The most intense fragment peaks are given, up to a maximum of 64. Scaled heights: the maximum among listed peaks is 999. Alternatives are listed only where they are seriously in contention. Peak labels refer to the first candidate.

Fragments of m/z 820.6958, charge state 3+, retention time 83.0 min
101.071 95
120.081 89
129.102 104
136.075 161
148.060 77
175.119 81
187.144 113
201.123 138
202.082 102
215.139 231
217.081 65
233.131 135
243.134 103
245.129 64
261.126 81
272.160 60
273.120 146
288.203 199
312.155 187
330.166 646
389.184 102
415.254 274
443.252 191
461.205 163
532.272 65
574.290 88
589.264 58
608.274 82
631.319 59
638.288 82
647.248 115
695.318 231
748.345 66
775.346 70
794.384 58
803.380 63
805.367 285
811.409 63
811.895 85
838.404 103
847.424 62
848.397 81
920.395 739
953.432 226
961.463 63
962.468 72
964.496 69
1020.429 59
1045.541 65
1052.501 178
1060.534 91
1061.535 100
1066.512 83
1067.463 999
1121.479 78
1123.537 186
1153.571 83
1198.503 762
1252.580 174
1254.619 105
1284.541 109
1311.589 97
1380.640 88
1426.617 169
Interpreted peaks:
  101.07 immonium Q
  120.08 immonium F
  136.08 immonium Y
  148.06 y1
  215.14 a2
  243.13 b2
  647.25 y6
  775.35 y7
  1020.43 y9
  1121.48 y10
  1284.54 y11
Proposed sequence: LEEFDDVQTVYTNMKPEGSEE, probable
Modified residues: none; Mass error: -1.2 ppm; Share of listed intensity explained: 12%; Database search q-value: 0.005; Order taken from the database: L1-E2, E3-V10, N13-M14, P16-E20

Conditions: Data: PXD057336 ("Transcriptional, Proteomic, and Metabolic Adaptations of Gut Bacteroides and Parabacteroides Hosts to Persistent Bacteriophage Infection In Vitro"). The proteins had been digested by trypsin. Instrument used: Orbitrap Exploris 480. Fragmentation used: HCD.